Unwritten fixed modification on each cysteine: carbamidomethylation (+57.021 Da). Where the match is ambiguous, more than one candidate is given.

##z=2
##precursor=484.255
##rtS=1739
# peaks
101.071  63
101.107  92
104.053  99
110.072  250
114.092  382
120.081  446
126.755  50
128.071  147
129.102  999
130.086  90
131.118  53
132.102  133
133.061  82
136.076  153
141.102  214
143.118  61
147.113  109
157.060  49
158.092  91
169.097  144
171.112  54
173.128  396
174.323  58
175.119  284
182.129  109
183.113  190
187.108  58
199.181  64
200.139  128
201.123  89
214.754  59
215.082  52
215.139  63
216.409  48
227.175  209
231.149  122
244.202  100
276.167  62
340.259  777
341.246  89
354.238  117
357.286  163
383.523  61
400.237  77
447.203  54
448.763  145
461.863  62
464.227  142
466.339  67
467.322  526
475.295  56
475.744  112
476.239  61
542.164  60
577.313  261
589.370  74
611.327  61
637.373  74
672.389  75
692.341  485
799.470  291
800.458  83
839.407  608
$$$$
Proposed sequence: KFDLTGMR (98%)
Theoretical neutral mass: 966.4957 Da
Share of listed intensity explained: 26%
Bond coverage: 5 of 7
Peaks accounted for:
175.12  y1
464.23  y4
577.31  y5
692.34  y6
839.41  y7
276.17  b2
158.09  y1-17
447.20  y4-17
101.11  a1
475.74  p-17^2
104.05  imm(M)
120.08  imm(F)

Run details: The proteins were cleaved with trypsin. Which instrument and fragmentation? Q Exactive HF and HCD.